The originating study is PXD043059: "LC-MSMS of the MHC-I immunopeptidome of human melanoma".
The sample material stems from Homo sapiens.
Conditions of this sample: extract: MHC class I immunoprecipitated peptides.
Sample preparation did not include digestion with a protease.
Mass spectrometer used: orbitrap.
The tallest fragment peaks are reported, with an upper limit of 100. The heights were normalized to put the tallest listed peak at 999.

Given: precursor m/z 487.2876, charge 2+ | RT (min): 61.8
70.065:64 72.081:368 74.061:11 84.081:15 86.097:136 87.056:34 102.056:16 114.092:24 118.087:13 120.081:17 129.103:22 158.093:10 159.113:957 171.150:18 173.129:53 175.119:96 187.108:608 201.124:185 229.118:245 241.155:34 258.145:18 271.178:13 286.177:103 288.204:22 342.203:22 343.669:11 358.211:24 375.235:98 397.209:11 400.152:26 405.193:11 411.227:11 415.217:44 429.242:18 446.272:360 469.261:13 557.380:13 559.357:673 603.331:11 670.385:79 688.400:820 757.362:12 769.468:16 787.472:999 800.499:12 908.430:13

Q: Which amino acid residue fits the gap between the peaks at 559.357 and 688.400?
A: The two peaks differ by 129.043; this matches glutamate (E), residue mass 129.043.

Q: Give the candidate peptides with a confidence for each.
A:
1. SVVEIASLR: 99%

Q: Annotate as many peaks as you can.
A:
immonium V: 72.081
immonium L/I: 86.097
immonium E: 102.056
y1-NH3: 158.093
a2: 159.113
int SL-CO: 173.129
y1: 175.119
b2: 187.108
int SL: 201.124
int VE: 229.118
y2-NH3: 271.178
b3: 286.177
y2: 288.204
int VEI: 342.203
y3-NH3: 358.211
y3: 375.235
b4-H2O: 397.209
b4: 415.217
y4-NH3: 429.242
y4: 446.272
y5: 559.357
y6-H2O: 670.385
y6: 688.400
y7: 787.472

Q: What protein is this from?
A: Microspherule protein 1 (MCRS1, Q96EZ8), residues 431 to 439.

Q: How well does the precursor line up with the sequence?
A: Using the theoretical m/z of 487.2875, one obtains an error of +0.3 ppm.